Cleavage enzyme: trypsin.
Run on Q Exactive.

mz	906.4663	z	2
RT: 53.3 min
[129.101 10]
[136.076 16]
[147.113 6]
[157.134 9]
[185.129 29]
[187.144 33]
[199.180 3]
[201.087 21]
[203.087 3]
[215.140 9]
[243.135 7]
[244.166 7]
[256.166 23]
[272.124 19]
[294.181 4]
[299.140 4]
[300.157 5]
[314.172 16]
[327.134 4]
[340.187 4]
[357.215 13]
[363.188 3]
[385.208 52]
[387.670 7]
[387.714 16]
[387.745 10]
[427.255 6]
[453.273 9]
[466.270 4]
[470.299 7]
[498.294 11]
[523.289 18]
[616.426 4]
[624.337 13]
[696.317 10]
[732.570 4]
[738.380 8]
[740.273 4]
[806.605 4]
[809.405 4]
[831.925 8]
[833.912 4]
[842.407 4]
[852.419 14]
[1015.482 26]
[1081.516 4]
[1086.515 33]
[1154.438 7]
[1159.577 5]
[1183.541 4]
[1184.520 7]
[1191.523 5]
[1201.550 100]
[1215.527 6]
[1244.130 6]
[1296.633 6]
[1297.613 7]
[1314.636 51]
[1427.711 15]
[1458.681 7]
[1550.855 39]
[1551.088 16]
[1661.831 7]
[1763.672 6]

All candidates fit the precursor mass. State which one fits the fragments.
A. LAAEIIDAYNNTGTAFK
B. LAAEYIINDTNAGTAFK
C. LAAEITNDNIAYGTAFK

A = LAAEIIDAYNNTGTAFK. Matching b and y ions: 16 for A, 9 for B and 10 for C.

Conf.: 99%
Interpreted peaks: 129.101 = y1-18 | 136.076 = imm(Y) | 147.113 = y1 | 157.134 = a2 | 185.129 = b2 | 201.087 = int. AE | 215.140 = int. EI-28 | 243.135 = int. EI | 256.166 = b3 | 272.124 = int. AAE | 294.181 = y2 | 300.157 = int. IDA | 314.172 = int. AEI | 357.215 = a4 | 385.208 = b4 | 427.255 = int. AEII | 466.270 = y4 | 470.299 = a5 | 498.294 = b5 | 523.289 = y5 | 624.337 = y6 | 738.380 = y7 | 852.419 = y8 | 1015.482 = y9 | 1086.515 = y10 | 1183.541 = y11-18 | 1184.520 = y11-17 | 1201.550 = y11 | 1296.633 = y12-18 | 1297.613 = y12-17 | 1314.636 = y12 | 1427.711 = y13